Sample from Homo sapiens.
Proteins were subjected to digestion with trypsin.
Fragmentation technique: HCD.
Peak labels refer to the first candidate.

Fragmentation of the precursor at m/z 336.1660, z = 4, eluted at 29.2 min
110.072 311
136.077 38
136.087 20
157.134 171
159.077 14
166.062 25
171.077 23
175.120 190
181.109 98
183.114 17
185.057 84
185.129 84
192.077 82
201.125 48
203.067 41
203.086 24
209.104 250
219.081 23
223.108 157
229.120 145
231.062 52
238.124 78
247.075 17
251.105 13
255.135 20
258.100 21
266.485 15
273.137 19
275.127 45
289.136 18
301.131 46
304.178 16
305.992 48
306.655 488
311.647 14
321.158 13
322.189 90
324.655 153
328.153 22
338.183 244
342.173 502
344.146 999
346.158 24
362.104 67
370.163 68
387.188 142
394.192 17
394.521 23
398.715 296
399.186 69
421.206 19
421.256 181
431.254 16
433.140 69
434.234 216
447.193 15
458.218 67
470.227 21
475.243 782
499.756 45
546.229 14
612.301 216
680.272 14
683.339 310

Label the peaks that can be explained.
344.146 -> b3 | 475.243 -> y3 | 342.173 -> y5^2 | 306.655 -> y4^2 | 110.072 -> H immonium | 683.339 -> y5 | 398.715 -> y6^2 | 209.104 -> AH internal | 338.183 -> y2 | 434.234 -> y7^2 | 612.301 -> y4 | 175.120 -> y1 | 157.134 -> AI-CO internal | 229.120 -> b2 | 181.109 -> AH-CO internal | 322.189 -> IAH internal | 185.129 -> AI internal | 238.124 -> y3^2 | 433.140 -> DDMA internal | 458.218 -> y3-NH3 | 362.104 -> DDM internal | 231.062 -> DD internal | 201.125 -> a2 | 301.131 -> HY internal | 275.127 -> HH internal | 499.756 -> y8^2 | 203.067 -> DD-CO internal | 136.077 -> Y immonium | 203.086 -> MA internal | 219.081 -> DM-CO internal | 273.137 -> HY-CO internal | 247.075 -> DM internal | 546.229 -> b5 | 321.158 -> y2-NH3

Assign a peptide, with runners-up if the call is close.
1) LDDMAIAHHYR: 99%

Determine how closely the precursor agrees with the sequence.
Theory gives m/z 336.1647; the error is then +4.0 ppm.

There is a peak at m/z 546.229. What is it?
You are looking at b5 at m/z 546.229, which corresponds to the first 5 residues (LDDMA), charge 1+.